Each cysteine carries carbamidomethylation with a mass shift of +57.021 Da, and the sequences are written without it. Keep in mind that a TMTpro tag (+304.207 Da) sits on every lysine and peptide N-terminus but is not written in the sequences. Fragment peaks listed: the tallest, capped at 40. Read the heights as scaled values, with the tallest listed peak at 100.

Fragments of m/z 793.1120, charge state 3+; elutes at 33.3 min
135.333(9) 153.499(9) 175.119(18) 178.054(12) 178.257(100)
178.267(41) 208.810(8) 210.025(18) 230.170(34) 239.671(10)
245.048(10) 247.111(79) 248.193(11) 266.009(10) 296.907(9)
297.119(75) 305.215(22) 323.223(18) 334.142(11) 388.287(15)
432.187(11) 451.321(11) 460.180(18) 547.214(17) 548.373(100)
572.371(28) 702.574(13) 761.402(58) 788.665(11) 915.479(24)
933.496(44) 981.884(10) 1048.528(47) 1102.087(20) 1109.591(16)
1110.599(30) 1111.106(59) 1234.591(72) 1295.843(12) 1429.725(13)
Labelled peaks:
  548.37 y_2+
  1234.59 b_8+
  1048.53 b_6+
  933.50 b_5+
  572.37 y_4++
  915.48 b_10++
  305.22 tag ion
  451.32 y_1+
Best hit: LRDEDDADYKPK, probability 0.90
Modifications: only the fixed ones; Elemental formula: C86[13C]21H172N20[15N]6O33; Calculated monoisotopic mass: 2376.3107 Da; Source protein: DNA topoisomerase 1 (Top1, Q04750); Protein positions: 141-152; Taxon: Mus musculus; Residues whose order the peaks leave open: L1-D5, A7-D8, Y9-K10

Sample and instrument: The origin of the sample is Mus musculus. Sample details: material: heart. Peptides were produced with trypsin as the protease. MS2 spectra: HCD, acquired on Orbitrap Fusion Lumos.